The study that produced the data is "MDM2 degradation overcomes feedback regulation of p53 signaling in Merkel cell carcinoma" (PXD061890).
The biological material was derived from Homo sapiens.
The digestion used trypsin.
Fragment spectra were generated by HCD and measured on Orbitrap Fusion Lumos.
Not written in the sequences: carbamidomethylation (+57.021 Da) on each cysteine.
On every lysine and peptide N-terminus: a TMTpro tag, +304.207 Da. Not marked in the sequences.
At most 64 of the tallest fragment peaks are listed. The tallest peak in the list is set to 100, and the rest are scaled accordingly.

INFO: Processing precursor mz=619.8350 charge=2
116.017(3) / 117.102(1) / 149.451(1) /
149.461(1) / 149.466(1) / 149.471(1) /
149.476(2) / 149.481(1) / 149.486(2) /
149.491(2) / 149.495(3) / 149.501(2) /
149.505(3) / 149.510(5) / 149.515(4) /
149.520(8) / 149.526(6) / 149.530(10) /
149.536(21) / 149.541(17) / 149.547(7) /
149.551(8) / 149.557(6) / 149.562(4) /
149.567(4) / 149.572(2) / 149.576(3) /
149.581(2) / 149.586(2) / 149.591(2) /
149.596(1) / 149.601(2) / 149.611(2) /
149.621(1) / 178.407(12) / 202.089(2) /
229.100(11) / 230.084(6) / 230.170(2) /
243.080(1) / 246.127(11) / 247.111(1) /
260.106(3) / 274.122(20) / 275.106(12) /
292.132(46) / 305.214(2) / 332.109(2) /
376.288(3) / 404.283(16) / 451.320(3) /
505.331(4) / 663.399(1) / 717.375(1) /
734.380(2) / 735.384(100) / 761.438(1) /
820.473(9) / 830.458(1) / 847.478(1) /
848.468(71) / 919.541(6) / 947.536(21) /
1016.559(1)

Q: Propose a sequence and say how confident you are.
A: VTDDLVCL, probable

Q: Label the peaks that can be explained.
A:
- internal VC, 260.106
- y2-H2O, 274.122
- y2, 292.132
- intact tag, 305.214
- internal TDD, 332.109
- a1, 376.288
- b1, 404.283
- b2, 505.331
- b4-H2O, 717.375
- b4, 735.384
- a5, 820.473
- b5-H2O, 830.458
- b5, 848.468
- a6, 919.541
- b6, 947.536

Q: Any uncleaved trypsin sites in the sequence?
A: No missed sites.

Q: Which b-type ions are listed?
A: b1, b2, b4, b5 and b6.

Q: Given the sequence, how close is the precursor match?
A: Error in ppm: +0.5 (calculated m/z 619.8347).

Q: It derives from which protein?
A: Signal recognition particle 9 kDa protein (SRP9, P49458), residues 42 to 49.